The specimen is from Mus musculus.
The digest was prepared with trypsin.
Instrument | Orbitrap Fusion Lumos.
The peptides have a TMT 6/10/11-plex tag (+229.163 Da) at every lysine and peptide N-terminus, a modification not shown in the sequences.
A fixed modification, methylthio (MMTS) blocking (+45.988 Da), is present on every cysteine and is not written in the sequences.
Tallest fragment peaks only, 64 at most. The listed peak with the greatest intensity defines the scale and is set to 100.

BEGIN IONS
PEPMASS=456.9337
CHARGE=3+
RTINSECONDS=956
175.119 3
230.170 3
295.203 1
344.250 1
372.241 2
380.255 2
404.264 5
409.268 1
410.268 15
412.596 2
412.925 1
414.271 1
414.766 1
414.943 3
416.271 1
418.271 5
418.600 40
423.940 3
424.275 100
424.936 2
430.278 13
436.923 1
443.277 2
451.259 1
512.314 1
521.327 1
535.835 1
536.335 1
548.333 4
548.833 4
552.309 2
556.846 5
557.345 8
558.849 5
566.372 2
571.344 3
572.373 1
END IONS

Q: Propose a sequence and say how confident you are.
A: RGS[Phospho]GLGKR, probability 99%

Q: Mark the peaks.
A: 175.119 -> y1; 230.170 -> whole tag; 295.203 -> y3++; 380.255 -> y5++; 414.766 -> y6-H3PO4++; 424.275 -> parent-H3PO4+++; 443.277 -> y7-H3PO4++; 451.259 -> parent-NH3+++; 512.314 -> b3-H3PO4; 572.373 -> y3-NH3